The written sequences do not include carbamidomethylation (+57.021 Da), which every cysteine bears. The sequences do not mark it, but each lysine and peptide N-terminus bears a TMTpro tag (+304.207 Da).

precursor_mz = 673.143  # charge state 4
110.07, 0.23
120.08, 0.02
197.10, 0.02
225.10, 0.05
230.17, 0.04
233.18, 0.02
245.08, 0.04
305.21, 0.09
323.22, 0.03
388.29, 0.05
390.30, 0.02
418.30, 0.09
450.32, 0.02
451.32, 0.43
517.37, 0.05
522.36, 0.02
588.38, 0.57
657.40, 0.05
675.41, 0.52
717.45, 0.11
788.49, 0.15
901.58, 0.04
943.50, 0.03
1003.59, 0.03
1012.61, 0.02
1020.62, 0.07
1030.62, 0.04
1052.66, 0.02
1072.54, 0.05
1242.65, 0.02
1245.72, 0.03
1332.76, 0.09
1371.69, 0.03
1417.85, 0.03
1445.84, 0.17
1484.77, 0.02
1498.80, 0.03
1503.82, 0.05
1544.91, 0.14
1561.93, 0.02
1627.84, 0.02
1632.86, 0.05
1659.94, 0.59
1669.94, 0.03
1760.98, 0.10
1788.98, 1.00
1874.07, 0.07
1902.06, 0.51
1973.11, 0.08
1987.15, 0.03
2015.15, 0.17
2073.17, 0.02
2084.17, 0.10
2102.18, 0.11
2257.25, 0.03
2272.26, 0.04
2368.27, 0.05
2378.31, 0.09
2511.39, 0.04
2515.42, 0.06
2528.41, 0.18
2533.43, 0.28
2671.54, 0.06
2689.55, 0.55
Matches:
  IVAEFRPQSLVDELLSHK | 0.99
Mods: only the fixed ones
Elemental formula: C110[13C]14H203N27[15N]4O34
Monoisotopic mass: 2688.5460 Da
Explained intensity: 83%
Neutral mass: 2688.543 Da
Peaks accounted for: 1788.98 (b13) | 1659.94 (b12) | 588.38 (y2) | 2689.55 (prec) | 675.41 (y3) | 1902.06 (b14) | 451.32 (y1) | 110.07 (imm. H) | 2015.15 (b15) | 1445.84 (b10) | 788.49 (y4) | 1544.91 (b11) | 717.45 (b4) | 2102.18 (b16) | 2084.17 (b16-H2O) | 1760.98 (a13) | 305.21 (cleaved tag) | 418.30 (b1) | 1332.76 (b9) | 1973.11 (y14) | 1020.62 (b6) | 1874.07 (a14) | 225.10 (internal-SH) | 657.40 (y3-H2O) | 517.37 (b2) | 2272.26 (y17) | 901.58 (y5) | 1030.62 (y6) | 245.08 (internal-DE) | 1245.72 (b8) | 1669.94 (y12) | 1987.15 (a15) | 1417.85 (a10) | 1003.59 (b6-NH3) | 197.10 (internal-SH-CO) | 120.08 (imm. F) | 1012.61 (y6-H2O) | 390.30 (a1)

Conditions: The origin of the sample is Python bivittatus. Proteolytic enzyme: trypsin. The instrument in this experiment was Q Exactive HF-X. Fragment m/z values are singly charged equivalents where a charge could be assigned, and as recorded otherwise.